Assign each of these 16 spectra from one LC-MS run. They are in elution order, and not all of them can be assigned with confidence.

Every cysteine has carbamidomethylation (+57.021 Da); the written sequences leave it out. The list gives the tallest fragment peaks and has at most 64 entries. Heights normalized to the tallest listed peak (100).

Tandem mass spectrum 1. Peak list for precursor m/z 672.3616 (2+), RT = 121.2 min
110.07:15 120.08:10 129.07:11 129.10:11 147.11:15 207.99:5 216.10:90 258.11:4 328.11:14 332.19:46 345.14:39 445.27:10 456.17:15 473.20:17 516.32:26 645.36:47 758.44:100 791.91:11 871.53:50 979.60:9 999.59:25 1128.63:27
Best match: TNEQIIEAIGQK (confidence 99%)
Calculated mass: 1342.7092 Da; Share of listed intensity explained: 90%; Organism: Pseudomonas putida; Stretches of unproven order: T1-N2, G10-Q11
Annotated peaks:
- y1-H2O+, 129.10
- y1+, 147.11
- b2+, 216.10
- internal-EQ, 258.11
- b3-NH3+, 328.11
- y3+, 332.19
- b3+, 345.14
- y4+, 445.27
- b4-NH3+, 456.17
- b4+, 473.20
- y5+, 516.32
- y6+, 645.36
- y7+, 758.44
- y8+, 871.53
- y9+, 999.59
- y10+, 1128.63

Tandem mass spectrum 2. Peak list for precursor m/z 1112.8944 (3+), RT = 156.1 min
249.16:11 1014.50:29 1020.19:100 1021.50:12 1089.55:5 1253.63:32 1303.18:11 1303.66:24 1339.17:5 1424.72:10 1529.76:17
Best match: YLPNGNAVTNLSLATSEQWTDKQSGQKVER selected as M+2 (confidence 60%) / other (confidence 40%)
Annotated peaks:
- a2+, 249.16
- y19++, 1089.55
- y22++, 1253.63
- y23++, 1303.18
- y28++, 1529.76

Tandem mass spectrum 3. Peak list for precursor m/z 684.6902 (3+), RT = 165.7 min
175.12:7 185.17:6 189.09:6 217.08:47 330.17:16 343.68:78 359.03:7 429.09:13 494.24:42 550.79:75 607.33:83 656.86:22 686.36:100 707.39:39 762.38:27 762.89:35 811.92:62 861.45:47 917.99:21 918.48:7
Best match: SEIVVNLPFTREEYAQR selected as M+1 (confidence 90%)
Calculated mass: 2050.0484 Da; Share of listed intensity explained: 36%; Organism: Pseudomonas putida; Stretches of unproven order: S1-E2, N6-Q16
Annotated peaks:
- y1+, 175.12
- a2+, 189.09
- b2+, 217.08
- b3+, 330.17
- y12++, 762.38
- y12++ iso1, 762.89
- y13++, 811.92
- y14++, 861.45
- y15++, 917.99

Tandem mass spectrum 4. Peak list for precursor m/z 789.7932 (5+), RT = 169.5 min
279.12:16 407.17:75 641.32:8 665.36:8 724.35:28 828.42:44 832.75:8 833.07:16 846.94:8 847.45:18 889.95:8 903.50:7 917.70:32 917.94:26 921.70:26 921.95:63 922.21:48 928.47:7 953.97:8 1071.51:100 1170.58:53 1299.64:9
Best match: MKQTQYVAREPDAHGFIDYPQQEHAVWNTLITR selected as M+2 (confidence 60%) / other (confidence 40%)
Annotated peaks:
- b12++, 724.35
- y21+++, 832.75
- y14++, 846.94
- y14++ iso1, 847.45
- y7+, 903.50
- y15++, 928.47

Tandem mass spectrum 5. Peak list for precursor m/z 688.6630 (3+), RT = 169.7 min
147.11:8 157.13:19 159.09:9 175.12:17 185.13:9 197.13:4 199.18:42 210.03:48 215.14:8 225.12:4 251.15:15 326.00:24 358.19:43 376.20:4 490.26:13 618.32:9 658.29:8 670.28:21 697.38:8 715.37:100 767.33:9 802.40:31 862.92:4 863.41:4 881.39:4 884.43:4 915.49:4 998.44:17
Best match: ELQDWVSSSDLSPQDISR selected as M+2 (confidence 90%)
Calculated mass: 2060.9651 Da; Share of listed intensity explained: 49%; Organism: Pseudomonas putida; Stretches of unproven order: E1-D10, D15-S17
Annotated peaks:
- Imm-W, 159.09
- y1+, 175.12
- a2+, 215.14
- b2-H2O+, 225.12
- y6++, 358.19
- y4+, 490.26
- y5+, 618.32
- y6+, 715.37
- y7+, 802.40
- y8+, 915.49

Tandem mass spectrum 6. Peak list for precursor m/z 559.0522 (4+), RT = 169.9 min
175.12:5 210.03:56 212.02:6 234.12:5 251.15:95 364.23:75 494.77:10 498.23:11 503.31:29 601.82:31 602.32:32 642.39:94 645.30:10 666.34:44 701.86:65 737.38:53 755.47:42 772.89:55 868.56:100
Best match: MKTTLIAAAEVDRLETWQR selected as M+1 (confidence 90%)
Calculated mass: 2231.1732 Da; Share of listed intensity explained: 36%; Organism: Pseudomonas putida; Stretches of unproven order: M1-I6, V11-D12, R13-Q18
Annotated peaks:
- y1+, 175.12
- y7++, 494.77
- y9++, 601.82
- y9++ iso1, 602.32
- y10++, 666.34
- y11++, 701.86
- y12++, 737.38
- y13++, 772.89

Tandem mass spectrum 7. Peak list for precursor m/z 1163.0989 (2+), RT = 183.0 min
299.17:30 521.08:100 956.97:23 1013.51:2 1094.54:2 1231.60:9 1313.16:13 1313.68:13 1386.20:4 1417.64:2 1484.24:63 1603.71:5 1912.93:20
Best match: VAQLPVLADADHGYGNALNVMR selected as M+1 (confidence 65%) / VAQLPVIADADHGYGNALNVMR selected as M+1 (confidence 25%)
Annotated peaks (first sequence):
- b3+, 299.17
- y18++, 956.97
- y19++, 1013.51
- y10+, 1094.54
- y11+, 1231.60
- y13+, 1417.64
- y15+, 1603.71
- y18+, 1912.93

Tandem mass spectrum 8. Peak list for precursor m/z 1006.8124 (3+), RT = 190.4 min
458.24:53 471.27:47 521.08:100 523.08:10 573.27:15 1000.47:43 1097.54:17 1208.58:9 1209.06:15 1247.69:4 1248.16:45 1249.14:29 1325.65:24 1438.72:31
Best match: QELMVGVDKTVDHMKEEAANFADPADR selected as M+2 (confidence 60%) / other (confidence 40%)
Annotated peaks:
- y4+, 458.24
- y5+, 573.27
- p-NH3+++, 1000.47
- y22++, 1208.58

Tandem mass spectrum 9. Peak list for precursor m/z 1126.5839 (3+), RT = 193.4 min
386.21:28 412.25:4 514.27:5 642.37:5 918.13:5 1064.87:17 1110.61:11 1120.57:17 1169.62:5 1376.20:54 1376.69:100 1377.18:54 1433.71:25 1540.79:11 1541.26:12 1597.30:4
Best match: AIINVDPAHYAIYSQKEFFWNNIKQPNR selected as M+1 (confidence 90%)
Calculated mass: 3375.7153 Da; Share of listed intensity explained: 73%; Organism: Pseudomonas putida; Stretches of unproven order: A1-I2, I3-N4, P7-F19, W20-I23, P26-R28
Annotated peaks:
- y3+, 386.21
- b4+, 412.25
- y4+, 514.27
- y5+, 642.37
- y26+++, 1064.87
- p-NH3+++, 1120.57
- y9+, 1169.62
- y22++, 1376.20
- y22++ iso1, 1376.69
- y23++, 1433.71

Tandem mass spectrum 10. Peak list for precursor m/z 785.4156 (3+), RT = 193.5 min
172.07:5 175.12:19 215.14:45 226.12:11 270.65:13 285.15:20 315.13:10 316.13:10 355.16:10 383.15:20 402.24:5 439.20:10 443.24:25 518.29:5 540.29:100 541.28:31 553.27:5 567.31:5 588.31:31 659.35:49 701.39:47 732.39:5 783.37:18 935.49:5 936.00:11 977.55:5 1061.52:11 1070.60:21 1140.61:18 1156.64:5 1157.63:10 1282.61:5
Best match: NGDIVAIDGVDKSPATVLADLNR selected as M+1 (confidence 85%) / other (confidence 15%)
Calculated mass: 2352.2285 Da; Share of listed intensity explained: 26%; Organism: Pseudomonas putida; Stretches of unproven order: N1-G2, D3-I4, V5-K12, S13-V17, A19-D20, L21-N22
Annotated peaks:
- b2+, 172.07
- y1+, 175.12
- b4-NH3+, 383.15
- y3+, 402.24
- b6-NH3+, 553.27
- y5+, 588.31
- y6+, 701.39
- y19++, 977.55
- y11+, 1156.64
- y11+ iso1, 1157.63

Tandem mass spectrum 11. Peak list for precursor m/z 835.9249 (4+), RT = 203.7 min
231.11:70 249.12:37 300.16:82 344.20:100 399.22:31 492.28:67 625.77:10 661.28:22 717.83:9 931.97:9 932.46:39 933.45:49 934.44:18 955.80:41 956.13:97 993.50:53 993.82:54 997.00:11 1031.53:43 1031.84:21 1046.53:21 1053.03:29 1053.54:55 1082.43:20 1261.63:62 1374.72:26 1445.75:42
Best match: FTLIGTTDREYSGDPAAVAITEQETHYLLK selected as M+1 (confidence 60%) / other (confidence 40%)
Annotated peaks:
- b2-H2O+, 231.11
- b2+, 249.12
- b3-H2O+, 344.20
- y26+++, 955.80
- y26+++ iso1, 956.13
- y27+++, 993.50
- b20-NH3++, 1031.53
- y10+, 1261.63
- y11+, 1374.72
- y12+, 1445.75

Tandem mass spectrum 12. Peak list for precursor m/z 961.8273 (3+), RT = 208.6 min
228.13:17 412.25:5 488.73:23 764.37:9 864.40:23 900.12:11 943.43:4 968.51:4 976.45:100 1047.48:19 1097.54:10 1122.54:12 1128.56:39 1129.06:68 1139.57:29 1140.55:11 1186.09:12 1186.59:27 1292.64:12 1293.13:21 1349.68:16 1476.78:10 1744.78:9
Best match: AIINVDPAHYAIYSQKEFFWNNIK selected as M+2 (confidence 70%) / AIINVDPAHYAIYSQ[Deamidated]KEFFWNNIK selected as M+1 (confidence 10%) / AIIN[Deamidated]VDPAHYAIYSQKEFFWNNIK selected as M+1 (confidence 5%) / other (confidence 15%)
Organism: Pseudomonas putida
Annotated peaks (first sequence):
- b4+, 412.25
- y7+, 968.51
- y8+, 1097.54
- y18++, 1128.56
- y18++ iso1, 1129.06
- y19++, 1186.09
- y19++ iso1, 1186.59
- y21++, 1292.64
- y21++ iso1, 1293.13

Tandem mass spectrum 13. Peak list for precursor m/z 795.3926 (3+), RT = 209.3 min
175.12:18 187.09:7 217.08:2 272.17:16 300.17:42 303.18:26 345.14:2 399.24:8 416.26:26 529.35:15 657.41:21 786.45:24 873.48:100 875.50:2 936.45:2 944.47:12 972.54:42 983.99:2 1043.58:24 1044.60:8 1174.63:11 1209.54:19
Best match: LWVSATDYSGEMAVSEQILQR selected as M+1 (confidence 85%) / LWVASTDYSGEMAVSEQILQR selected as M+1 (confidence 15%)
Calculated mass: 2382.1526 Da; Share of listed intensity explained: 93%; Organism: Pseudomonas putida; Stretches of unproven order: L1-W2, S4-Y8, S9-E11
Annotated peaks (first sequence):
- y1+, 175.12
- internal-TD, 217.08
- a2+, 272.17
- b2+, 300.17
- y2+, 303.18
- internal-SEQ, 345.14
- b3+, 399.24
- y3+, 416.26
- y4+, 529.35
- y5+, 657.41
- y6+, 786.45
- y7+, 873.48
- b8+, 936.45
- y8+, 972.54
- y9+, 1043.58
- y10+, 1174.63
- b11+, 1209.54

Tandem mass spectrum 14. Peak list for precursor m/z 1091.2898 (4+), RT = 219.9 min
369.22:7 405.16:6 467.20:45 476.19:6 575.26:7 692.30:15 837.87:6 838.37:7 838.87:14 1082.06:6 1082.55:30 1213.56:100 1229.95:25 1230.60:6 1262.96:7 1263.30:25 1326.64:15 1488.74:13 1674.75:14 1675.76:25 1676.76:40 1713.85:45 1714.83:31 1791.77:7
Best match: CPFAVVGEATEEQHLTVSDSHFGNTPVDMPLDVLLGKPPR selected as M+2 (confidence 50%) / other (confidence 50%)
Annotated peaks:
- y3+, 369.22
- b3+, 405.16
- b4+, 476.19
- b5+, 575.26
- b31-H2O++, 1674.75

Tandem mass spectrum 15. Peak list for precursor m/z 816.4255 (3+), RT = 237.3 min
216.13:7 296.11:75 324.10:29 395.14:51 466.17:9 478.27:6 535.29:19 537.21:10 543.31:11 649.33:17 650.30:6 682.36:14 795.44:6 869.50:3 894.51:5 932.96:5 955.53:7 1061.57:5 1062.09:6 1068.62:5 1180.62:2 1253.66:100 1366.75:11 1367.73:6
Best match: CYAAAIVDSKIPFDVLFGPAYK selected as M+2 (confidence 99%)
Calculated mass: 2444.2450 Da; Share of listed intensity explained: 85%; Organism: Pseudomonas putida; Stretches of unproven order: C1-Y2, V7-K10, P12-D14, P19-K22
Annotated peaks:
- internal-SK, 216.13
- a2+, 296.11
- b2+, 324.10
- b3+, 395.14
- b4+, 466.17
- y4+, 478.27
- y5+, 535.29
- b5+, 537.21
- b6+, 650.30
- y6+, 682.36
- y7+, 795.44
- y8+, 894.51
- y20++, 1061.57
- y11+, 1253.66
- y12+, 1366.75

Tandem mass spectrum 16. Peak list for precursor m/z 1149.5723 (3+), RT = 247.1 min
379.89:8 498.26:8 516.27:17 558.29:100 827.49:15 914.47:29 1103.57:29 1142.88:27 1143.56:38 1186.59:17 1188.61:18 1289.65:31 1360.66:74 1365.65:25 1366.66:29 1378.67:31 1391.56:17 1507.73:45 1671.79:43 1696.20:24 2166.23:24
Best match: LVSSEVKTAVEQEMNKYFADFLLENPNEAK selected as M+3 (confidence 35%) / LVSSEVKTAVEQEM[Oxidation]NKFFADFLLENPNEAK selected as M+3 (confidence 15%) / LVSSEVKTAVEQEMN[Deamidated]KYFADFLLENPNEAK selected as M+2 (confidence 10%) / other (confidence 40%)
Annotated peaks (first sequence):
- b5-H2O+, 498.26
- b5+, 516.27
- y5+, 558.29
- y8+, 914.47
- p-NH3+++, 1142.88
- y11+, 1289.65
- y12+, 1360.66
- y13+, 1507.73

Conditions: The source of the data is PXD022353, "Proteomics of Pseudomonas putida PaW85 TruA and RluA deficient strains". The analysed material came from Pseudomonas putida KT2440. Experimental condition: strain: PaW85 (KT2440 isogenic); material: whole cells; genotype: truA deletion; medium: M9 glucose + casamino acids; time: mid-log phase. Peptides were produced with trypsin as the protease. Instrument used: LTQ Orbitrap XL.